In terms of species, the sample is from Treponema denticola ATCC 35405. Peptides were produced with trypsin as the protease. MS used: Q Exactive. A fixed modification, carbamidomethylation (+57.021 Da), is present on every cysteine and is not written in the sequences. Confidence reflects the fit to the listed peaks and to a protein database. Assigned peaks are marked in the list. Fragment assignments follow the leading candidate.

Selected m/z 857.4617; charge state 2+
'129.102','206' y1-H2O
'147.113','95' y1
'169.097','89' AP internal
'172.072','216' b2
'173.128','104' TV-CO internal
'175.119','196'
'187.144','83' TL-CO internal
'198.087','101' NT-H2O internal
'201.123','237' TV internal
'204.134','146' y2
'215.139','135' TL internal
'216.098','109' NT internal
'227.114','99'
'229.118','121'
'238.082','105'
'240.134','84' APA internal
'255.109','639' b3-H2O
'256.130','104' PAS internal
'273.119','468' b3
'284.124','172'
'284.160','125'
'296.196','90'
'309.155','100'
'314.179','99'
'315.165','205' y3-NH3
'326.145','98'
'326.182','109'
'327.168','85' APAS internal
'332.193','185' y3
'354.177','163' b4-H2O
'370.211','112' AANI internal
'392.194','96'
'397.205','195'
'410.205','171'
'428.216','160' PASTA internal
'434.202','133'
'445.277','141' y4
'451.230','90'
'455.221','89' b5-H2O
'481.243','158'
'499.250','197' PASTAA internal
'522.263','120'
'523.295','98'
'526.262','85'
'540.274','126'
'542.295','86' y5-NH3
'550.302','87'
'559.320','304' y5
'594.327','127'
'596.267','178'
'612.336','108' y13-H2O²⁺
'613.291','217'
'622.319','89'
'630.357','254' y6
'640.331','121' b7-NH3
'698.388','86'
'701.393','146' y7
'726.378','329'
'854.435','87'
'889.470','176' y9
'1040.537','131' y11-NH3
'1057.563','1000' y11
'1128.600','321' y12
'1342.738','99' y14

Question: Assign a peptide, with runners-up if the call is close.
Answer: GNTVTLAPASTAANIQGK
Confidence: 99%

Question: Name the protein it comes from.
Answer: FlgD/Vpr Ig-like domain-containing protein (TDE_0162, Q73RC8), residues 679 to 696.

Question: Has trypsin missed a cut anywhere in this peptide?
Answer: No site was missed.